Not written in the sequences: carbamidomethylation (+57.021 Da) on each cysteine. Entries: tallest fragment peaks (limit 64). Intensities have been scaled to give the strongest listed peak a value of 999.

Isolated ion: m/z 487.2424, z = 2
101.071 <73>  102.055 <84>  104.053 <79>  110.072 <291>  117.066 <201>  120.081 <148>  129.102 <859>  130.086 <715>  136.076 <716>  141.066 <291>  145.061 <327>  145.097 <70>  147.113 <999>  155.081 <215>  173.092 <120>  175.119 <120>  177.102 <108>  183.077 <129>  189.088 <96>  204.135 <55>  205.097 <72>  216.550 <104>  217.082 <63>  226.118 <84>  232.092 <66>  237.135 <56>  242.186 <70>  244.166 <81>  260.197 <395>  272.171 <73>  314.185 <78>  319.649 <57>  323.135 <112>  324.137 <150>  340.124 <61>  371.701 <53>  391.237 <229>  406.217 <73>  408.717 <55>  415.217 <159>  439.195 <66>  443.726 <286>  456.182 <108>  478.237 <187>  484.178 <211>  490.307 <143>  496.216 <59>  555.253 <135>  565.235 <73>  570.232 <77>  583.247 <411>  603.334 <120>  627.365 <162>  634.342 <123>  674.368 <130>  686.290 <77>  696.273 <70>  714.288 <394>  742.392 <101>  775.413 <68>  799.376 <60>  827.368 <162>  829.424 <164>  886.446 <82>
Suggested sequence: SGSDHVMLK
Match confidence: 0.99
Modified residues: none
Elemental formula: C40H68N12O14S
Precursor mass error: +0.4 ppm
Intensity explained: 67%
Bonds covered: 8 of 8
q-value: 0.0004
Measured neutral mass: 972.470 Da
Explained peaks:
mz,ion
104.05,immonium M
110.07,immonium H
117.07,a2
129.10,y1-H2O
130.09,y1-NH3
145.06,b2
147.11,y1
232.09,b3
237.14,internal HV
242.19,y2-H2O
260.20,y2
314.19,y5²⁺
340.12,internal SDH
371.70,y6²⁺
391.24,y3
415.22,y7²⁺
439.20,internal SDHV
443.73,y8²⁺
456.18,a5
478.24,p-H2O²⁺
484.18,b5
490.31,y4
555.25,a6
565.24,b6-H2O
583.25,b6
627.37,y5
686.29,a7
696.27,b7-H2O
714.29,b7
742.39,y6
799.38,a8
827.37,b8
829.42,y7
886.45,y8

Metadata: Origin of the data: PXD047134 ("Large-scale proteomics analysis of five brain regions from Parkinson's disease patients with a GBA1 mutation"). The analysed material came from Homo sapiens. Conditions of this sample: material: brain tissue; clinical group: control. The protein sample was treated with trypsin for digestion. Tandem mass spectra were obtained on Q Exactive HF by means of HCD fragmentation.